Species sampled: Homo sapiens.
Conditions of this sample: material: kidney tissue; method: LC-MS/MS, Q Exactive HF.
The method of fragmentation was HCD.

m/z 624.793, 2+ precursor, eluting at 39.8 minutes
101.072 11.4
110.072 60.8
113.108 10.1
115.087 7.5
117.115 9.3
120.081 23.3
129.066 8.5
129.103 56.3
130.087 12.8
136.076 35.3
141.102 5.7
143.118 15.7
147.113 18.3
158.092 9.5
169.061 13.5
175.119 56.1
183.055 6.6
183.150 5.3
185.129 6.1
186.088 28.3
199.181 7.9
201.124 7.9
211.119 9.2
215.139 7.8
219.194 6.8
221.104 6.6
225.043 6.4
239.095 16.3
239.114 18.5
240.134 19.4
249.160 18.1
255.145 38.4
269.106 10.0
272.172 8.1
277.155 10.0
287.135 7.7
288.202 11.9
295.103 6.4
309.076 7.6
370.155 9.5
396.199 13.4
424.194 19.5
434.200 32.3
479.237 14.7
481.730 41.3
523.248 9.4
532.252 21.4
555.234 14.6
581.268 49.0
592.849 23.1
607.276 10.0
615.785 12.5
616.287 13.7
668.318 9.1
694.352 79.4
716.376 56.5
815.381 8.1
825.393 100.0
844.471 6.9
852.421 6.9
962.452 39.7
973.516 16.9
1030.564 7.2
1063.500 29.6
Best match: GQTHMLFGSDR
Certainty: near certain, 99%
Elemental formula: C52H81N17O17S
Calculated monoisotopic mass: 1247.5717 Da
Intensity explained: 60%
Bonds covered: 7 of 10
Source protein: Glutathione S-transferase kappa 1 (GSTK1, Q9Y2Q3)
Species: Homo sapiens
Order not fixed by the main ion series: G1-Q2, G8-D10
Ions assigned: 101.072 (imm Q) | 110.072 (imm H) | 120.081 (imm F) | 158.092 (a2) | 169.061 (b2-NH3) | 175.119 (y1) | 186.088 (b2) | 211.119 (int(TH-CO)) | 221.104 (int(TH-H2O)) | 239.114 (int(TH)) | 269.106 (int(HM)) | 287.135 (b3) | 370.155 (int(THM)) | 396.199 (a4) | 424.194 (b4) | 434.200 (y4) | 481.730 (y8^2) | 523.248 (y9-H2O^2) | 532.252 (y9^2) | 555.234 (b5) | 581.268 (y5) | 615.785 (precursor-H2O^2) | 616.287 (precursor-H2O^2 iso1) | 668.318 (b6) | 694.352 (y6) | 815.381 (b7) | 825.393 (y7) | 962.452 (y8) | 1063.500 (y9)